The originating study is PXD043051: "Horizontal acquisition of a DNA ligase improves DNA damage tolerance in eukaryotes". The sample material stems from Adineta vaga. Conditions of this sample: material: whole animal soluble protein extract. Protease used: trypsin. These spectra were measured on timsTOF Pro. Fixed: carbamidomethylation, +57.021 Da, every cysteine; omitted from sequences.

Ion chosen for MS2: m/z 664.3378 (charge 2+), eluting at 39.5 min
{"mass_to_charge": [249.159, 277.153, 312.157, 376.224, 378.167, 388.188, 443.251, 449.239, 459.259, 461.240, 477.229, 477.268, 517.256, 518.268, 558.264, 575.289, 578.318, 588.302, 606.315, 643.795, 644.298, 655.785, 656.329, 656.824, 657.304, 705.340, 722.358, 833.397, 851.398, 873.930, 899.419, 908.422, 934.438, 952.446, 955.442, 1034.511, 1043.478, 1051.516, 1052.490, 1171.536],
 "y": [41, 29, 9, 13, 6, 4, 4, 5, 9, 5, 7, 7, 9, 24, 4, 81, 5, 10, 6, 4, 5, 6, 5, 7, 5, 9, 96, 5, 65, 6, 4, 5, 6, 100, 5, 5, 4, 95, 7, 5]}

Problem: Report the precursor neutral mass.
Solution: 1326.661 Da = 2 × (m/z − 1.00728).

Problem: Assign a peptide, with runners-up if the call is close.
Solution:
1. YIVTEFGGSQAR [0.99]

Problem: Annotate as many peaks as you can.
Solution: 461.240 (y4); 518.268 (y5); 575.289 (y6); 722.358 (y7); 851.398 (y8); 952.446 (y9); 1051.516 (y10); 277.153 (b2); 376.224 (b3); 477.268 (b4); 606.315 (b5); 558.264 (y6-NH3); 705.340 (y7-NH3); 833.397 (y8-H2O); 934.438 (y9-H2O); 517.256 (y10-H2O^2); 459.259 (b4-H2O); 588.302 (b5-H2O); 249.159 (a2); 578.318 (a5); 378.167 (TEF internal); 443.251 (IVTE internal)

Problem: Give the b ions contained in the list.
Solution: b2, b3, b4 and b5.

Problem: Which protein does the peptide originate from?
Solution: Protein transport protein SEC23 (EDS130_LOCUS9115, A0A813YPM8, Adineta ricciae), residues 713 to 724; the same sequence is also encoded elsewhere (other genes: 1).